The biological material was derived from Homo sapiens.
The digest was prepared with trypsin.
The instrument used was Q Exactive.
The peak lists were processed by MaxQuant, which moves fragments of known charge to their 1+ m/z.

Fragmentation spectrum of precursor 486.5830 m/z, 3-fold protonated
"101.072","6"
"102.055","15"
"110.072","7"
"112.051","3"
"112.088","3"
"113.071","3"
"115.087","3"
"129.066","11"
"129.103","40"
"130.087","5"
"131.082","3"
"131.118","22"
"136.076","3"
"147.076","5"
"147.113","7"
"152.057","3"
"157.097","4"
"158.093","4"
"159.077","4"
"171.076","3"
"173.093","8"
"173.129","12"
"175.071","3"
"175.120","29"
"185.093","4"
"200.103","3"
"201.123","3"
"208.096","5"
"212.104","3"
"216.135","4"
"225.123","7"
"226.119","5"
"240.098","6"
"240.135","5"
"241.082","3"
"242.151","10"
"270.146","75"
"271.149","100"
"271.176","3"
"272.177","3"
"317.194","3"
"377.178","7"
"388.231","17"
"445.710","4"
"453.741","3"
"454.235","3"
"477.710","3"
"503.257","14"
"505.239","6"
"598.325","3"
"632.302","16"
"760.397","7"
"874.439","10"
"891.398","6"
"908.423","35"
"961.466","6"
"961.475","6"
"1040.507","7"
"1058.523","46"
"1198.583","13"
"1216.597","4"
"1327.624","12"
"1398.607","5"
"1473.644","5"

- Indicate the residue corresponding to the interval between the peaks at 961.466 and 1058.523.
  A gap of 97.057 fits proline (P), residue mass 97.053.

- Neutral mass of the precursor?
  It comes to 1456.727 Da, via (m/z − 1.00728) × 3.

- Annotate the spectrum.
  y1 +R 175.120, y3 +AA 317.194, y4 +A 388.231, y5 +D 503.257, y6 +E 632.302, y7 +K 760.397, y8 +N 874.439, y9 +S 961.466, y10 +P 1058.523, y12 +GT 1216.597, b2 +LQ 242.151, y1-NH3 158.093, y10-H2O 1040.507, y12-H2O 1198.583, y13-NH3 1327.624, b2-NH3 225.123, a3 271.176, imm(Q) 101.072, imm(E) 102.055, imm(R-NH3) 112.088

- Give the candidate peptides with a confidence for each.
  LQGTPSNKEDAAAR (0.99)

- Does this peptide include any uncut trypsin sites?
  1 (after K8).

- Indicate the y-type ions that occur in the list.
  y1, y3, y4, y5, y6, y7, y8, y9, y10 and y12.

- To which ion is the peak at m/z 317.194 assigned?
  That's y3 at m/z 317.194, in other words the last 3 residues (AAR), charge 1+.

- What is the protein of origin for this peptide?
  Histone-lysine N-methyltransferase 2D (KMT2D, O14686), residues 4502 to 4515.